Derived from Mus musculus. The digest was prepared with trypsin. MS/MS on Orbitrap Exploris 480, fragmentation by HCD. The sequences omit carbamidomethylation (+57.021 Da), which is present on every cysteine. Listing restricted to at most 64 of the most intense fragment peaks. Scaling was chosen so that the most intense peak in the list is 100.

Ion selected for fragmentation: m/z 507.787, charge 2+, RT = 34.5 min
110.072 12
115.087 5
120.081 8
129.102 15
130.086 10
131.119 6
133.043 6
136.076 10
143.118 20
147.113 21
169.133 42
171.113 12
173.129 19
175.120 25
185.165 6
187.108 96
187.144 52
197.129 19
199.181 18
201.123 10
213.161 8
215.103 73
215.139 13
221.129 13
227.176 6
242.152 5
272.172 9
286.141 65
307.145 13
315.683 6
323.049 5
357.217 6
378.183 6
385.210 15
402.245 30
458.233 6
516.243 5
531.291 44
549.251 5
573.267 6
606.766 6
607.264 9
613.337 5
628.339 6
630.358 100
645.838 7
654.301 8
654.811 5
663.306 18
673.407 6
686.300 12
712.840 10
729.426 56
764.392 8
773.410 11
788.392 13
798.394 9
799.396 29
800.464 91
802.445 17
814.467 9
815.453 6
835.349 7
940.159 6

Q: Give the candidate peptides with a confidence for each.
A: DVAVVEGGLR (very likely, 90%)

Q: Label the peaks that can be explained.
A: int VA-CO = 143.118 | int VA = 171.113 | y1 = 175.120 | a2 = 187.108 | b2 = 215.103 | b3 = 286.141 | y6 2+ = 315.683 | a4 = 357.217 | b4 = 385.210 | y4 = 402.245 | y5 = 531.291 | y6-NH3 = 613.337 | y6 = 630.358 | y7 = 729.426 | y8 = 800.464

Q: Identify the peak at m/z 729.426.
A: What appears at m/z 729.426 is y7, namely the last 7 residues (VVEGGLR), charge 1+.

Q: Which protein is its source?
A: Superkiller complex protein 2 (Skic2, Q6NZR5), residues 990 to 999; number of other genes with the same peptide: 1.

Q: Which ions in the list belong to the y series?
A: y1, y4, y5, y6, y7 and y8.